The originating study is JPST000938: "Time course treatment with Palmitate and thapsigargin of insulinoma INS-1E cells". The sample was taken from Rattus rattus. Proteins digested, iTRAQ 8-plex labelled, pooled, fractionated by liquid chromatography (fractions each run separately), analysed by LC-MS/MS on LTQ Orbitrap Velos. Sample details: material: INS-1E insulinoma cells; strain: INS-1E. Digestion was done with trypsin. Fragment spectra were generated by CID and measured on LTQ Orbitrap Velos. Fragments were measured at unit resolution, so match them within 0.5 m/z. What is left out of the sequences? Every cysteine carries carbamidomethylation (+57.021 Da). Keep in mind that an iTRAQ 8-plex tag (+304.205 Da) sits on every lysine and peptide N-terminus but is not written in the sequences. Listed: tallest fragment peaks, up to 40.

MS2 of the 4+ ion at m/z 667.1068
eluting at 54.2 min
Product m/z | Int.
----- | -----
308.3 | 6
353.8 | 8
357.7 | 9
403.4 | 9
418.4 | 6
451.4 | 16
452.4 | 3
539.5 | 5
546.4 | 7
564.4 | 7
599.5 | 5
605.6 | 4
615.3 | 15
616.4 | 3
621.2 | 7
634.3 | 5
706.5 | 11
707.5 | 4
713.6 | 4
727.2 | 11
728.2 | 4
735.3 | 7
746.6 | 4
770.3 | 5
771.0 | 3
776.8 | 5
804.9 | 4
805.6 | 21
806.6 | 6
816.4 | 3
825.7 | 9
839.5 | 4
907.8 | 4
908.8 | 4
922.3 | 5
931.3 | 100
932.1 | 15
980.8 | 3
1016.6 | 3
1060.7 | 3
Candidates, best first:
  LQCVPNPELLQTEDCLK | 0.99
Mods: only the fixed ones; Chemical formula: C101[13C]14H193N29[15N]2O36S2; Monoisotopic mass: 2664.4076 Da; Error: -3.6 ppm; Share of listed intensity explained: 62%; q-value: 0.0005; Protein match: Protein VAC14 homolog (Vac14, Q80W92); Residues the ladder does not order: P5-N6, P7-L10, Q11-E13, D14-C15
Interpreted peaks: y13++ 931.3, b4+ 805.6, y1+ 451.4, b3+ or y3-H2O+ 706.5, y11++ 825.7, b4++ 403.4, b3++ or y3-H2O++ 353.8, b2+ 546.4, y2+ 564.4, b1+ 418.4, b4+ 13C 806.6, y7++ 599.5, y4+ 839.5, b6+ 1016.6, y14++ 980.8, y1+ 13C 452.4, y15++ 1060.7